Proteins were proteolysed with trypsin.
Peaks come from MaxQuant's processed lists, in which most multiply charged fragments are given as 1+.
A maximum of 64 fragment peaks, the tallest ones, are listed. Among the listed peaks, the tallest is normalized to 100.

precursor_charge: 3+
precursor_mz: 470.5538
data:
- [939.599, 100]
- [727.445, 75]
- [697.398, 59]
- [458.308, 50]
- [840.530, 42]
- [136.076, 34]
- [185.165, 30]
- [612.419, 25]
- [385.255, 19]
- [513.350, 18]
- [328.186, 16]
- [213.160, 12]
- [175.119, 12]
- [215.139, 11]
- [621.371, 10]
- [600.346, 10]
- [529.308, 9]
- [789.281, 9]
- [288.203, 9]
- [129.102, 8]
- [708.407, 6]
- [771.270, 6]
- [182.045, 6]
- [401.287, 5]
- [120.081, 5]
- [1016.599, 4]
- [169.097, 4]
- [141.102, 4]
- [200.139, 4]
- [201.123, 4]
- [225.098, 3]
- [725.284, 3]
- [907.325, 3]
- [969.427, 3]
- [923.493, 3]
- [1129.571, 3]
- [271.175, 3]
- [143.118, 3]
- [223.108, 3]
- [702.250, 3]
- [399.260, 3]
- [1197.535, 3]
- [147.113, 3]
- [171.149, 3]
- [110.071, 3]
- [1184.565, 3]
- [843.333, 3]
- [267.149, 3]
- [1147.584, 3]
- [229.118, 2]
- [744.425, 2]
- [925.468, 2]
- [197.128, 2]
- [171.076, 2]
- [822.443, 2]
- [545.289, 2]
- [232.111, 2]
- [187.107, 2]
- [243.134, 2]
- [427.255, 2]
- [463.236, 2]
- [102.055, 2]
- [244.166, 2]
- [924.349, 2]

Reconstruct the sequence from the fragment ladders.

Precursor m/z = 470.5538, charge = 3+, neutral mass = 1408.640 Da.

y series from the C-terminal end, starting value H2O + H+ (19.018):
y1 175.119: +156.101 = R
y2 288.203: +113.084 = L/I
y3 401.287: +113.084 = L/I
y4 458.308: +57.021 = G
y5 621.371: +163.063 = Y
y6 708.407: +87.036 = S
y7 822.443: +114.036 = N
y8 923.493: +101.050 = T
y10 1147.584: +224.091 = possibly H + S (order not shown)
Remainder from the last y ion to MH+: 262.06 = possibly D + M(+15.99), or M + M (order not shown)

From the N-terminus, the b series, with one proton (1.007) as its origin:
b? 702.250: +701.243 = an unassigned stretch
b? 789.281: +87.031 = S

Putting the steps together: {262.06}{224.091}TNSYGLLR. This is not a full sequence. L stands for leucine or isoleucine, which have the same mass.

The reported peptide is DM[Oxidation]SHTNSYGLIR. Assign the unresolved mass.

DM[Oxidation] weighs 262.062, for the gap of 262.06.
SH weighs 224.091, for the gap of 224.091.
Its calculated mass is 1408.641 Da, and the precursor gives 1408.640.

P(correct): 0.99
Ion assignments: y4 at 458.31, Y immonium at 136.08, y1 at 175.12, y5 at 621.37, b7 at 789.28, y2 at 288.20, y6 at 708.41, b7-H2O at 771.27, y3 at 401.29, b7-CH4SO at 725.28, y8 at 923.49, y10-H2O at 1129.57, y2-NH3 at 271.18, b6 at 702.25, H immonium at 110.07, y10 at 1147.58, y7 at 822.44